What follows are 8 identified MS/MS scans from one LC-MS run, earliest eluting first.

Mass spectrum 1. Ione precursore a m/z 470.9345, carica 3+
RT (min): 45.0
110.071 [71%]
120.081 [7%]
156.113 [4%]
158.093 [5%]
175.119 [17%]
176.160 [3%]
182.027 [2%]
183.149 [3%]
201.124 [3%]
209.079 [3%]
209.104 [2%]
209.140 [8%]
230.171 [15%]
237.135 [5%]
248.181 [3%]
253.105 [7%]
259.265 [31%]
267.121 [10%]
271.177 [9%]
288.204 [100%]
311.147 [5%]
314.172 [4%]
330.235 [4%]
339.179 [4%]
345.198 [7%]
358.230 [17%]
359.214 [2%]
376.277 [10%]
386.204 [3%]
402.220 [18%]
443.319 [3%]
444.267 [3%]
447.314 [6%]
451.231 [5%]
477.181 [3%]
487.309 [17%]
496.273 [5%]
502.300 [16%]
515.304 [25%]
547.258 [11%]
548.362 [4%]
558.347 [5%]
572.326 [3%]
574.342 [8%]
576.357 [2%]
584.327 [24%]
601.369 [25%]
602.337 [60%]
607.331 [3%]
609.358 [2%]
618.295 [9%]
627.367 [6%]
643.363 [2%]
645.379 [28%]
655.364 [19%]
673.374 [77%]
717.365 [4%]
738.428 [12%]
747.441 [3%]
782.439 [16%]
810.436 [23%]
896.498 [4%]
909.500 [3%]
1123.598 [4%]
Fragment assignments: 175.119: y1+, 288.204: y2+, 502.300: y4+, 601.369: y5+, 738.428: y6+, 896.498: y8+, 345.198: b1+, 402.220: b2+, 515.304: b3+, 602.337: b4+, 673.374: b5+, 810.436: b6+, 909.500: b7+, 1123.598: b9+, 158.093: y1-NH3+, 271.177: y2-NH3+, 386.204: y3-NH3+, 584.327: b4-H2O+, 655.364: b5-H2O+, 487.309: a3+, 574.342: a4+, 645.379: a5+, 782.439: a6+, 201.124: int IS, 209.104: int AH, 209.140: int HV-CO, 237.135: int HV, 314.172: int VVD, 451.231: int HVVD, 110.071: imm(H), 230.171: whole tag
Call: (+229.16)-DGISAHVVDLR
Confidence in the match: firm
PTMs: a TMT 6/10/11-plex tag on the N-terminus | Chemical formula: C58[13C]4H104N17[15N]O19 | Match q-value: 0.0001 | Organism: Bacillus subtilis

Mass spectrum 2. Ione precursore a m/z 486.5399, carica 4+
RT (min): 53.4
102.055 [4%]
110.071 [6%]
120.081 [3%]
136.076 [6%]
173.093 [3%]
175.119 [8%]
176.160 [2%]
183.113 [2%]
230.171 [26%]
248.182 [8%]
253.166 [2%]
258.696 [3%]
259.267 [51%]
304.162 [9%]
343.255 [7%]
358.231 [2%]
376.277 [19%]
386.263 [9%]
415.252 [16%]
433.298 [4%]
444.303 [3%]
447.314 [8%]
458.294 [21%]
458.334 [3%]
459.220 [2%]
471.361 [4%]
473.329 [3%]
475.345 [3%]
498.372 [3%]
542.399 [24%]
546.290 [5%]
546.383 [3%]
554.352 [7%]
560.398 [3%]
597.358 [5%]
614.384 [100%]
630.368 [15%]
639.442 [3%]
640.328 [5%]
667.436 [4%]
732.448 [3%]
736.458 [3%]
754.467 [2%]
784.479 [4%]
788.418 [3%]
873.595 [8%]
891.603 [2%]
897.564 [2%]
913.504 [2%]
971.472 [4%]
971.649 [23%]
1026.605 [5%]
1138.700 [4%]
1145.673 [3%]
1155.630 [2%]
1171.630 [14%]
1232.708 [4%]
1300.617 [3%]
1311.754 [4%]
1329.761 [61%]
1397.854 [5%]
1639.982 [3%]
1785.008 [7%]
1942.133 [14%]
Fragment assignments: 175.119: y1+, 304.162: y2+, 546.290: y4+, 788.418: y6+, 1145.673: y7+, 1232.708: y8+, 1329.761: y9+, 614.384: b3+, 1397.854: b8+, 1639.982: b10+, 1311.754: y9-H2O+, 597.358: b3-NH3+, 1138.700: b6-NH3+, 471.361: a2+, 784.479: int PSK(+229.16)LE, 897.564: int PSK(+229.16)LEL, 102.055: imm(E), 230.171: whole tag
Call: (+229.16)-RIDPSK(+229.16)LELEER
Confidence in the match: firm
PTMs: a TMT 6/10/11-plex tag on the N-terminus and a TMT 6/10/11-plex tag on K6 | Chemical formula: C79[13C]8H149N21[15N]2O26 | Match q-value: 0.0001 | Organism: Bacillus subtilis

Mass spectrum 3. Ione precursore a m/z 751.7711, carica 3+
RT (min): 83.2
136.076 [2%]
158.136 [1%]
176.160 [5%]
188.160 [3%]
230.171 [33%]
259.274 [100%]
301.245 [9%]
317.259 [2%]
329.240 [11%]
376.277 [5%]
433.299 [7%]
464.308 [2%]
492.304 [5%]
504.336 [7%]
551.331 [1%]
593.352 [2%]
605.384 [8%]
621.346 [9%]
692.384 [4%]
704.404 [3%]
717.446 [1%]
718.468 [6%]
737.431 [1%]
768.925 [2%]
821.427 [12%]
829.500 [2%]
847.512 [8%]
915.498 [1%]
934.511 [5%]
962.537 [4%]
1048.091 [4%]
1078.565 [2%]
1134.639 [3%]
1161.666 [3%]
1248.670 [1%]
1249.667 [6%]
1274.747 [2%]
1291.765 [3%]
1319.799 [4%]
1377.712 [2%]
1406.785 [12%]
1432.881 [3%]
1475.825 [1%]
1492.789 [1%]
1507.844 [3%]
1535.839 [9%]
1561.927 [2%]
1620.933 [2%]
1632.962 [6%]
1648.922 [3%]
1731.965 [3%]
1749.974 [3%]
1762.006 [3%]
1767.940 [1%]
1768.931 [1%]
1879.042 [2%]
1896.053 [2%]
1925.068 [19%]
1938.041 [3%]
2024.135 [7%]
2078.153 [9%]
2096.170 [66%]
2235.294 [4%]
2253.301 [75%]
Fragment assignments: 376.277: y1+, 433.299: y2+, 504.336: y3+, 605.384: y4+, 718.468: y5+, 847.512: y6+, 962.537: y7+, 1319.799: y8+, 1432.881: y9+, 1561.927: y10+, 1632.962: y11+, 1762.006: y12+, 1925.068: y13+, 329.240: b1+, 492.304: b2+, 621.346: b3+, 692.384: b4+, 821.427: b5+, 934.511: b6+, 1291.765: b7+, 1535.839: b9+, 1648.922: b10+, 1749.974: b11+, 829.500: y6-H2O+, 1274.747: b7-NH3+, 1731.965: b11-H2O+, 301.245: a1+, 464.308: a2+, 593.352: a3+, 1507.844: a9+, 1620.933: a10+, 2253.301: p+, 136.076: imm(Y), 230.171: whole tag
Call: (+229.16)-VYEAEIK(+229.16)DELTAGK(+229.16)
Confidence in the match: firm
PTMs: a TMT 6/10/11-plex tag on the N-terminus, a TMT 6/10/11-plex tag on K7 and a TMT 6/10/11-plex tag on K14 | Chemical formula: C93[13C]12H172N19[15N]3O31 | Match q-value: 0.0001 | Organism: Bacillus subtilis

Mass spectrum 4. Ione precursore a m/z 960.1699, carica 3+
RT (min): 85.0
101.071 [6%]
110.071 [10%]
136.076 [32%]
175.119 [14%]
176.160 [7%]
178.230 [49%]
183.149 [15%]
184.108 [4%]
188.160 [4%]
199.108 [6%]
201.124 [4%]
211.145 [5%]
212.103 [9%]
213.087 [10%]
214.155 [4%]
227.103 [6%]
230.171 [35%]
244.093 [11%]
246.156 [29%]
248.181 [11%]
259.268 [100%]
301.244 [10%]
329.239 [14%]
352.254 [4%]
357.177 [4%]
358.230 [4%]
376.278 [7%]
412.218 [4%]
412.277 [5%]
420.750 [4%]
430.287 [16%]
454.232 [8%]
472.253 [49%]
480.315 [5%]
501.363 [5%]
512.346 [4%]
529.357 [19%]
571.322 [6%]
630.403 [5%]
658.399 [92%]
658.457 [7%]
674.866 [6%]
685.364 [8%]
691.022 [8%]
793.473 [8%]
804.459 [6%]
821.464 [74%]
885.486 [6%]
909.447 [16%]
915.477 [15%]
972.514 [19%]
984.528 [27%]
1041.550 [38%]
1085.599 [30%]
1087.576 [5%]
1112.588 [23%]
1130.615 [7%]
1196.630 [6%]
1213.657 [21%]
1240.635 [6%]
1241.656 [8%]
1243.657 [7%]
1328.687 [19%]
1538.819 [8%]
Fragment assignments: 175.119: y1+, 246.156: y2+, 472.253: y4+, 571.322: y5+, 685.364: y6+, 885.486: y8+, 972.514: y9+, 1085.599: y10+, 1213.657: y11+, 329.239: b1+, 430.287: b2+, 529.357: b3+, 658.399: b4+, 821.464: b5+, 984.528: b6+, 1041.550: b7+, 1112.588: b8+, 1240.635: b9+, 1196.630: y11-NH3+, 412.277: b2-H2O+, 301.244: a1+, 501.363: a3+, 630.403: a4+, 793.473: a5+, 183.149: int PL-CO, 199.108: int TP, 201.124: int TV, 211.145: int PL, 227.103: int PE, 101.071: imm(Q), 136.076: imm(Y), 230.171: whole tag
Call: (+229.16)-VTVEYYGAQTPLNQLSSINVPEAR
Confidence in the match: good
PTMs: a TMT 6/10/11-plex tag on the N-terminus | Chemical formula: C125[13C]4H205N32[15N]O41 | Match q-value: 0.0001 | Organism: Bacillus subtilis

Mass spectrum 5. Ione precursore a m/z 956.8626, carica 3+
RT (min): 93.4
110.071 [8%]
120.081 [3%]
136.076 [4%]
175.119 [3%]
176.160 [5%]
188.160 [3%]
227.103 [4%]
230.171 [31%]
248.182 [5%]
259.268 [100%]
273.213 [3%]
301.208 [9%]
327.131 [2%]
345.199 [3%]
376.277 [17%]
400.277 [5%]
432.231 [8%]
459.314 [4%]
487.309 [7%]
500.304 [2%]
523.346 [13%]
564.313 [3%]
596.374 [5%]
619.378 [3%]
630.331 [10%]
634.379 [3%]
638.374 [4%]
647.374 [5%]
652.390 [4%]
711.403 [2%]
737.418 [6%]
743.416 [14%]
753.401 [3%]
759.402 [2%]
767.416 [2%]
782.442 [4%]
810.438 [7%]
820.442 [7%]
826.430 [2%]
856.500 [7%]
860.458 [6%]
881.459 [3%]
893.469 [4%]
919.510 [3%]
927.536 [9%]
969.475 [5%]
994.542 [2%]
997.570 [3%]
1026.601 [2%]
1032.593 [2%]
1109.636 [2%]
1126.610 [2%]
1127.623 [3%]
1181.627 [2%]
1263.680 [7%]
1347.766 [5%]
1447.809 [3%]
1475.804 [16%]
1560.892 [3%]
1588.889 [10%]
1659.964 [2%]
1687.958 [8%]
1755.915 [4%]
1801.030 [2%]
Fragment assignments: 376.277: y1+, 523.346: y2+, 652.390: y3+, 767.416: y4+, 969.475: y6+, 1181.627: y8+, 432.231: b2+, 860.458: b6+, 1475.804: b9+, 1588.889: b10+, 1687.958: b11+, 1801.030: b12+, 634.379: y3-H2O+, 1263.680: y9-NH3+, 753.401: y11-NH3++, 1447.809: a9+, 1560.892: a10+, 1659.964: a11+, 120.081: imm(F), 230.171: whole tag
Call: (+229.16)-SDISLDK(+229.16)EELVLVSDDEFK(+229.16)
Confidence in the match: firm
PTMs: a TMT 6/10/11-plex tag on the N-terminus, a TMT 6/10/11-plex tag on K7 and a TMT 6/10/11-plex tag on K19 | Chemical formula: C119[13C]12H213N24[15N]3O43 | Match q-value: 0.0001 | Organism: Bacillus subtilis

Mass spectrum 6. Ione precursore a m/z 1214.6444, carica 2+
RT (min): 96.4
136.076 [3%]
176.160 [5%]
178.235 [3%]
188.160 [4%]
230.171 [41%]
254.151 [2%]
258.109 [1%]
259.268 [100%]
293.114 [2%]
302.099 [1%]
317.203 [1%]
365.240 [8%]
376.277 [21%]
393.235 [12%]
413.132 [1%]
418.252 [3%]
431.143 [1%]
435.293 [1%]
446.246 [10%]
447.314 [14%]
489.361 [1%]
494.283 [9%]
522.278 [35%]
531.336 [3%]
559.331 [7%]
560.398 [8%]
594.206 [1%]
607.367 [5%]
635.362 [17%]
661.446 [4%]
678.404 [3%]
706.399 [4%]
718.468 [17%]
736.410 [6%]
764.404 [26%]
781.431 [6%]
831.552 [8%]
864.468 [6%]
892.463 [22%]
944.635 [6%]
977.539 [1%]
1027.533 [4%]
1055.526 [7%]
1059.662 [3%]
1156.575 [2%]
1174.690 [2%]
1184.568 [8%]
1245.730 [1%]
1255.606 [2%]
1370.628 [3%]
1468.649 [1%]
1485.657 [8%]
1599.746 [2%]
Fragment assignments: 376.277: y1+, 489.361: y2+, 977.539: y6+, 317.203: b1+, 446.246: b2+, 559.331: b3+, 706.399: b4+, 418.252: a2+, 531.336: a3+, 678.404: a4+, 136.076: imm(Y), 230.171: whole tag
Call: (+229.16)-SELFPLSDYGLTEEEIK(+229.16)
Confidence in the match: good
PTMs: a TMT 6/10/11-plex tag on the N-terminus and a TMT 6/10/11-plex tag on K17 | Chemical formula: C105[13C]8H176N20[15N]2O36 | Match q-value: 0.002 | Organism: Bacillus subtilis

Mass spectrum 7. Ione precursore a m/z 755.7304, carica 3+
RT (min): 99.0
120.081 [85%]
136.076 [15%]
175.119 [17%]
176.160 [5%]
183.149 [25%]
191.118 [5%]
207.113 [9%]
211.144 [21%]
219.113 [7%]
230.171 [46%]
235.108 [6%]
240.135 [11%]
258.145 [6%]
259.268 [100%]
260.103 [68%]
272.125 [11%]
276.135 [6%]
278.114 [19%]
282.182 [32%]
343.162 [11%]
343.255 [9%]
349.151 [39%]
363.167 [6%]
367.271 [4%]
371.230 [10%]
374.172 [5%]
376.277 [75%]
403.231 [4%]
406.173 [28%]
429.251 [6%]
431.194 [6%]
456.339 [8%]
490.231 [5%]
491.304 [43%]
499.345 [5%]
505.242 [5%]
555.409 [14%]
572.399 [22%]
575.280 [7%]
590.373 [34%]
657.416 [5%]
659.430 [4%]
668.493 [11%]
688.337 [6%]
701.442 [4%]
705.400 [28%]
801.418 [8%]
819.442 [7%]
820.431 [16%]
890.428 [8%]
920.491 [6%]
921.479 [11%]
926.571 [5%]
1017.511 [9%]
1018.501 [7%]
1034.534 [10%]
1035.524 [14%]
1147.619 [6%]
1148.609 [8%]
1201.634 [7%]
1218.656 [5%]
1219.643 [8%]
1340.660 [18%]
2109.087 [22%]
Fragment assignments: 175.119: y1+, 403.231: y3+, 575.280: y5+, 890.428: y8+, 343.255: b1+, 456.339: b2+, 555.409: b3+, 668.493: b4+, 136.076: imm(Y), 230.171: whole tag
Call: (+229.16)-LIVLYDSNDISLDGDLDR
Confidence in the match: good
PTMs: a TMT 6/10/11-plex tag on the N-terminus | Chemical formula: C96[13C]4H162N23[15N]O35 | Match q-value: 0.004 | Organism: Bacillus subtilis

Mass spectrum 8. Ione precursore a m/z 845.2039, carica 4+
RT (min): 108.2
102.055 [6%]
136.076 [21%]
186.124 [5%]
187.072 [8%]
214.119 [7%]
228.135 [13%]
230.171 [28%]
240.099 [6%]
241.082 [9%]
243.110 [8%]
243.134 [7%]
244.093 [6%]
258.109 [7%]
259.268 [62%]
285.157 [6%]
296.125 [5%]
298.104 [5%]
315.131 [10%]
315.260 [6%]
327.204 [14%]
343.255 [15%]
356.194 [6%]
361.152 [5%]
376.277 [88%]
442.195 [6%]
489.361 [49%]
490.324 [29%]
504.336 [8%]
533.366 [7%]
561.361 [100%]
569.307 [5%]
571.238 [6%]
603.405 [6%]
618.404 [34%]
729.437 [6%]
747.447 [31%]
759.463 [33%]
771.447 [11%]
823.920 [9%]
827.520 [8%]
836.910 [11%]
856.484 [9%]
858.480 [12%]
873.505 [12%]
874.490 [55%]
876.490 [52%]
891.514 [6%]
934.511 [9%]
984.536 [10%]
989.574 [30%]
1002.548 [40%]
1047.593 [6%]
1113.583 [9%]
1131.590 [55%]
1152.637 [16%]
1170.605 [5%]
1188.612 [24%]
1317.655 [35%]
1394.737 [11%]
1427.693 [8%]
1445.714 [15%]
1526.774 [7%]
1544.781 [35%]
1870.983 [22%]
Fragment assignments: 376.277: y1+, 489.361: y2+, 618.404: y3+, 747.447: y4+, 876.490: y5+, 989.574: y6+, 1152.637: y7+, 1394.737: y10+, 343.255: b1+, 490.324: b2+, 561.361: b3+, 759.463: b5+, 874.490: b6+, 1002.548: b7+, 1131.590: b8+, 1188.612: b9+, 1317.655: b10+, 1445.714: b11+, 1544.781: b12+, 1870.983: b15+, 729.437: y4-H2O+, 858.480: y5-H2O+, 856.484: b6-H2O+, 984.536: b7-H2O+, 1113.583: b8-H2O+, 1170.605: b9-H2O+, 1427.693: b11-H2O+, 1526.774: b12-H2O+, 315.260: a1+, 533.366: a3+, 186.124: int NV-CO, 187.072: int EG, 214.119: int NV, 228.135: int QV, 240.099: int QE-H2O, 243.110: int GNA, 243.134: int IE, 244.093: int DQ, 258.109: int QE, 285.157: int IGN, 315.131: int QEG, 327.204: int VIN, 356.194: int IGNA, 442.195: int PTDQ, 571.238: int PTDQE, 102.055: imm(E), 136.076: imm(Y), 230.171: whole tag
Call: (+229.16)-IFAPTDQEGEQVINVIGNAYIEEEIK(+229.16)
Confidence in the match: firm
PTMs: a TMT 6/10/11-plex tag on the N-terminus and a TMT 6/10/11-plex tag on K26 | Chemical formula: C146[13C]8H243N33[15N]2O49 | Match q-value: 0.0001 | Organism: Bacillus subtilis

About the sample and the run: Organism of origin: Bacillus subtilis PY79. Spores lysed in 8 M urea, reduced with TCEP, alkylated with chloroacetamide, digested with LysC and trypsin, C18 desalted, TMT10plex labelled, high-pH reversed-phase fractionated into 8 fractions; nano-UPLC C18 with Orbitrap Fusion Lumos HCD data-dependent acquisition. Sample details: strain: PY79; material: mature spores; extract: high pH reversed-phase peptide fraction; fraction: 3. Proteolysis was carried out with trypsin.